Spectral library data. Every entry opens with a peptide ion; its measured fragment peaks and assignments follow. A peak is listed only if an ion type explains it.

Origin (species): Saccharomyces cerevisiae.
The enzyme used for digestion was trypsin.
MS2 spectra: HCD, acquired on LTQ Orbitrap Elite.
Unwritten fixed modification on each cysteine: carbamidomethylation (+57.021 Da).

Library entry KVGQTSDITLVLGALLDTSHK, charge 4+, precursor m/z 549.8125
-----
MZ 129.102 INT 22 = y1-H2O
MZ 147.113 INT 4 = y1
MZ 171.113 INT 5 = internal-LG
MZ 185.164 INT 28 = internal-LV-CO
MZ 187.143 INT 24 = internal-IT-CO
MZ 213.159 INT 22 = internal-LV
MZ 215.138 INT 26 = internal-IT
MZ 242.149 INT 14 = internal-LGA
MZ 270.182 INT 5 = internal-VLG
MZ 284.171 INT 6 = y2
MZ 292.163 INT 5 = b6-H2O++
MZ 314.207 INT 16 = internal-TLV
MZ 341.218 INT 7 = internal-VLGA
MZ 355.232 INT 7 = internal-LGAL
MZ 371.203 INT 7 = y3
MZ 407.226 INT 8 = y7++
MZ 413.249 INT 6 = b4
MZ 442.744 INT 5 = y8++
MZ 443.246 INT 7 = internal-DITL
MZ 456.741 INT 5 = b9-H2O++
MZ 465.748 INT 10 = b9++
MZ 471.255 INT 33 = y9++
MZ 472.251 INT 21 = y4
MZ 496.287 INT 6 = b5-H2O
MZ 513.282 INT 6 = b10-H2O++
MZ 514.297 INT 6 = b5
MZ 527.797 INT 42 = y10++
MZ 569.270 INT 5 = y5-H2O
MZ 577.331 INT 35 = y11++
MZ 587.277 INT 44 = y5
MZ 601.329 INT 6 = b6
MZ 633.873 INT 18 = y12++
MZ 684.396 INT 20 = y13++
MZ 698.346 INT 7 = b7-H2O
MZ 700.360 INT 56 = y6
MZ 716.356 INT 100 = b7
MZ 813.442 INT 34 = y7
MZ 829.439 INT 32 = b8
MZ 884.479 INT 18 = y8
MZ 912.476 INT 26 = b9-H2O
MZ 923.490 INT 6 = y9-H2O
MZ 930.486 INT 23 = b9
MZ 941.502 INT 90 = y9
MZ 1043.571 INT 13 = b10
MZ 1054.585 INT 51 = y10
MZ 1142.643 INT 5 = b11
MZ 1153.655 INT 18 = y11
-----
Reliability: very high, 99%